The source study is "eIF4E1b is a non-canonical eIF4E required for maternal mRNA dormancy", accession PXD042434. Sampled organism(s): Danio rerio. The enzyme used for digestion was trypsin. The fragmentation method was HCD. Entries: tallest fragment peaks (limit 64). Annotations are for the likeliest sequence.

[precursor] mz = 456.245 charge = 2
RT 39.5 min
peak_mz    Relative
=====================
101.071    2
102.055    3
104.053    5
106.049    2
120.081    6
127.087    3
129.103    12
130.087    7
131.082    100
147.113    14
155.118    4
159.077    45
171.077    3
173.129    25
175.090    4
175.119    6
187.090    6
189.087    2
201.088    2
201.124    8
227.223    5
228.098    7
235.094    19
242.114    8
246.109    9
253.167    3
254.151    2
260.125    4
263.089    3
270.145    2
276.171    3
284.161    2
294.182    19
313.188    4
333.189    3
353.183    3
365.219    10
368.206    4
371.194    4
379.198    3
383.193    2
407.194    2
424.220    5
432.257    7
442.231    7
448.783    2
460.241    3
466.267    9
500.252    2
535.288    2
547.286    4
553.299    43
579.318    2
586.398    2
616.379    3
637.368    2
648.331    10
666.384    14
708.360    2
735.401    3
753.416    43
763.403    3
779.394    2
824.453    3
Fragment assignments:
- y1, 147.113
- y2, 294.182
- y3, 365.219
- y4, 466.267
- y5, 553.299
- y6, 666.384
- y7, 753.416
- y8, 824.453
- b2, 159.077
- b3, 246.109
- y1-H2O, 129.103
- y1-NH3, 130.087
- y2-H2O, 276.171
- y5-H2O, 535.288
- y7-H2O, 735.401
- y7-H2O++, 368.206
- b3-H2O, 228.098
- a2, 131.082
- int ST-H2O, 171.077
- int SI-CO, 173.129
- int ST, 189.087
- int SI, 201.124
- int STA-H2O, 242.114
- int STA, 260.125
- int STAF, 407.194
- immonium F, 120.081
Rank 1: SASISTAFK
Estimated probability: 99%
PTMs: none | Elemental formula: C40H66N10O14 | Cleavages seen: 8 of 8 | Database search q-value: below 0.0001 | Source protein: Thyroid hormone receptor-associated protein 3b isoform X1 (thrap3b, A0AB32TCL0) | Residues: 302-310 | Taxon: Danio rerio | Observed mass: 910.475 Da | Order not fixed by the main ion series: none